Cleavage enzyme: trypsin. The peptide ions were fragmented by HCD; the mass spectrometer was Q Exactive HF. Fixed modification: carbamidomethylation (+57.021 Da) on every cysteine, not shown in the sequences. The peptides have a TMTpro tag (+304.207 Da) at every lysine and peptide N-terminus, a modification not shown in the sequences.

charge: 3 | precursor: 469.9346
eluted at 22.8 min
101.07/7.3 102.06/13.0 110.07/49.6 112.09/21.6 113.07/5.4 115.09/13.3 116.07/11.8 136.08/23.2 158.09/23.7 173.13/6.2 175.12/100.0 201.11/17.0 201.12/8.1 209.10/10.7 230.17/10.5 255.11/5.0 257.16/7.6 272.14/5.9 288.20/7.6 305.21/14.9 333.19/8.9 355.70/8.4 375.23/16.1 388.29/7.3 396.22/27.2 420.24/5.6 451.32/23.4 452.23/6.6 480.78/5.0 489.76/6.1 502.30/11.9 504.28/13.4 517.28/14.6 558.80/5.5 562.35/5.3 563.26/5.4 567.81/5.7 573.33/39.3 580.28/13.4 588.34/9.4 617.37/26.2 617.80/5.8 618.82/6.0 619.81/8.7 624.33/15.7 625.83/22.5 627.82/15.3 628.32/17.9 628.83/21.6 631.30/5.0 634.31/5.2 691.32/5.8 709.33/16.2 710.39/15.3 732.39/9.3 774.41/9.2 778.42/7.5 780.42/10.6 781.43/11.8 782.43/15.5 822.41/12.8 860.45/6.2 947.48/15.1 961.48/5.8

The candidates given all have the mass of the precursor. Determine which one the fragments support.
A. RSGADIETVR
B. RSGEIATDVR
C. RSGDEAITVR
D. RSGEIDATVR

Candidate A.

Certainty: 99%
Assigned peaks: imm. E at 102.06 | imm. R-NH3 at 112.09 | y1-NH3 at 158.09 | y1 at 175.12 | y2-NH3 at 257.16 | tag ion at 305.21 | y3 at 375.23 | b5²⁺ at 396.22 | y4 at 504.28 | b7²⁺ at 517.28 | b8-H2O²⁺ at 558.80 | b8²⁺ at 567.81 | b3-NH3 at 588.34 | y5 at 617.37 | y6 at 732.39 | b5-NH3 at 774.41 | y8 at 860.45 | y9 at 947.48